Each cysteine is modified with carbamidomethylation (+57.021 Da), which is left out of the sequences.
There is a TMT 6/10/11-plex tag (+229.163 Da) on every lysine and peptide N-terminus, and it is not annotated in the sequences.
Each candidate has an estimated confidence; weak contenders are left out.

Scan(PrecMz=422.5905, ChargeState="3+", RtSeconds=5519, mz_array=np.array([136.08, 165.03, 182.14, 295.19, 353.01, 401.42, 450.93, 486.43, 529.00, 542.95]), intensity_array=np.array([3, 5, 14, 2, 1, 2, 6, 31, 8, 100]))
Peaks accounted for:
m/z 182.14: y_1
m/z 295.19: y_2
m/z 450.93: b_6++
m/z 486.43: b_7++
m/z 542.95: b_8++
m/z 165.03: y_1-NH3
m/z 136.08: imm. Y
Candidate: LAHHLVALY
ID confidence: very high
Formula: C58[13C]4H97N14[15N]O13; Theoretical neutral mass: 1264.7495 Da; Intensity explained: 94%; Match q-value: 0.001; From protein: DNA replication licensing factor MCM4 (MCM4, P33991); Stretches of unproven order: L1-V6

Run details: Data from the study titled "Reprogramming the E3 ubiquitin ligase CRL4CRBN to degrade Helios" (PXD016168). Biological source: Homo sapiens. The study develops small-molecule molecular glues that reprogram the CRL4-CRBN E3 ligase to degrade the Treg transcription factor Helios. Global proteomics in Jurkat cells treated with DMSO (triplicate) or 1 µM of compound ALV1 or ALV2 for 4 hours assesses degradation selectivity, with all conditions multiplexed in one TMT 11-plex pool analysed as 24 fractions. Sample conditions: run type: fraction series; strain: Jurkat; material: cells; health: T-cell acute lymphoblastic leukemia cell line; time: 4 hours; tmt channels: vehicle (DMSO) x3, ALV1 1 µM, ALV2 1 µM; fraction: 24. The protein sample was treated with trypsin for digestion. Mass spectrometer Orbitrap Fusion Lumos, fragmentation CID. Fragment tolerance: 0.5 m/z.